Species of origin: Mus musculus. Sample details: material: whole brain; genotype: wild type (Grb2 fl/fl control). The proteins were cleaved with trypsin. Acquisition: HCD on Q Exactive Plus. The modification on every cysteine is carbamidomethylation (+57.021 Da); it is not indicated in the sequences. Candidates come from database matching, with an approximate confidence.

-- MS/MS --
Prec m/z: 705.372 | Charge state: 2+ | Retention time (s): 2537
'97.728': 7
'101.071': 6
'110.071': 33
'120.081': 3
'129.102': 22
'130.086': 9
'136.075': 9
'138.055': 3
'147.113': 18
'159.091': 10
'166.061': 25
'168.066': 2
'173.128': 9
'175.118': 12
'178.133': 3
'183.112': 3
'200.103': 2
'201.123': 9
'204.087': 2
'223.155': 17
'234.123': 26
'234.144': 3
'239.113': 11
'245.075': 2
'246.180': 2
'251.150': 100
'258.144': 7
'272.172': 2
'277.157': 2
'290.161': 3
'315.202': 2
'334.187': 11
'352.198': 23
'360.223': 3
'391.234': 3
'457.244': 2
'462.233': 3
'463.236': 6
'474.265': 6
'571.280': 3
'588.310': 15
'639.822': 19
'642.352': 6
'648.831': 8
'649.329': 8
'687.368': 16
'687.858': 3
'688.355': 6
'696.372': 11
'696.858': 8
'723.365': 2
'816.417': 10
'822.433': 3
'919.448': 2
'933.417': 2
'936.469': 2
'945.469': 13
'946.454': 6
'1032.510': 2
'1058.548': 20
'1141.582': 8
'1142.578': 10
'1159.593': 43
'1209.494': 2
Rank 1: LHTLEEVNNNVK
Confidence: high, 99%
Not ruled out: none in contention
Formula: C60H100N18O21 | Theoretical neutral mass: 1408.7310 Da | Cleavages seen: 11 of 11 | Source protein: ADP-ribosylation factor-binding protein GGA3 (Gga3, Q8BMI3) | Neutral mass: 1408.729 Da | Order taken from the database: none
Annotation:
147.11  y1
246.18  y2
360.22  y3
474.27  y4
588.31  y5
687.37  y6
816.42  y7
945.47  y8
1058.55  y9
1159.59  y10
648.83  y11++
251.15  b2
352.20  b3
723.37  b6
822.43  b7
936.47  b8
129.10  y1-H2O
130.09  y1-NH3
457.24  y4-NH3
571.28  y5-NH3
1141.58  y10-H2O
1142.58  y10-NH3
639.82  y11-H2O++
334.19  b3-H2O
919.45  b8-NH3
1032.51  b9-H2O
223.16  a2
696.37  prec-H2O++
696.86  prec-NH3++
239.11  int(HT)
110.07  imm H
649.33  y11++ 13C